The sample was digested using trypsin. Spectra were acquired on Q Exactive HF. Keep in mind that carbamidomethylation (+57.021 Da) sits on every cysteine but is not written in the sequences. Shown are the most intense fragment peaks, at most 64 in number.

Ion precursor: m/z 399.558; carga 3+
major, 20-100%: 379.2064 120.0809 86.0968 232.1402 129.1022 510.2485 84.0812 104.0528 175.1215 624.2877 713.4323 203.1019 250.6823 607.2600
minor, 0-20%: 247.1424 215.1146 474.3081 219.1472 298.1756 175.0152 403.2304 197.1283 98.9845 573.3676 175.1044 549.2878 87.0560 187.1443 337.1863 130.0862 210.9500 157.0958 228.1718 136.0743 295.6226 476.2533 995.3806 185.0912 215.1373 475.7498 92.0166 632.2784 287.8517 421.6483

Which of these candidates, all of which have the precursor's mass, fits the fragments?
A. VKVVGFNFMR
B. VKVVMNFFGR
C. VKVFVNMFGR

C, which is VKVFVNMFGR.

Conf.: 98%
Fragment matches: 84.0812 = immonium K-17 | 87.0560 = immonium N | 104.0528 = immonium M | 120.0809 = immonium F | 175.1215 = y1 | 215.1146 = y2-17 | 219.1472 = VF-28 internal | 228.1718 = b2 | 232.1402 = y2 | 247.1424 = VF internal | 379.2064 = y3 | 474.3081 = b4 | 510.2485 = y4 | 573.3676 = b5 | 607.2600 = y5-17 | 624.2877 = y5